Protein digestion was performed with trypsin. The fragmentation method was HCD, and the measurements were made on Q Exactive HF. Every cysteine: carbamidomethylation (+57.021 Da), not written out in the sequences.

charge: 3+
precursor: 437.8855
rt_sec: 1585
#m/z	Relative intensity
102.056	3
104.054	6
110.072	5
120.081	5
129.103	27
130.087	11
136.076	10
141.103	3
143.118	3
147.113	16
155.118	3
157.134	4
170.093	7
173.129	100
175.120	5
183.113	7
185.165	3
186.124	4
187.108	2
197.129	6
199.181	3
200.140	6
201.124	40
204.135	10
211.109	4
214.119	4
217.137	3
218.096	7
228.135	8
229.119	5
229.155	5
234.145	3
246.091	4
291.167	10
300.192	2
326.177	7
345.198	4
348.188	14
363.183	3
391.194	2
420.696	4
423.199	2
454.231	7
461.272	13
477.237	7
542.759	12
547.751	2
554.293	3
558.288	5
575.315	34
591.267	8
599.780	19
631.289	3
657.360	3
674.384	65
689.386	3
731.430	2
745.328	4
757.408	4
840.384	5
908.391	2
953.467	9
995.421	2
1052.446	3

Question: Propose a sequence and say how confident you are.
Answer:
1. INMLDRDYSGK [confident]

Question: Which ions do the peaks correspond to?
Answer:
y1	147.11
y2	204.14
y3	291.17
y4	454.23
y6^2	363.18
y7	840.38
y7^2	420.70
y8	953.47
y8^2	477.24
y9^2	542.76
y10^2	599.78
b2	228.14
y1-H2O	129.10
y1-NH3	130.09
y2-H2O	186.12
y2-NH3	187.11
y10-NH3^2	591.27
b2-NH3	211.11
a2	200.14
immonium M	104.05
immonium Y	136.08

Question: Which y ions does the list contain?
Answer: y1, y2, y3, y4, y6, y7, y8, y9 and y10.

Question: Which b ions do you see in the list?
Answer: b2.

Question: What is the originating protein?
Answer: Sorcin-like isoform X1 (LOC116305206, A0A6P8IVC6, Actinia tenebrosa), residues 71 to 81.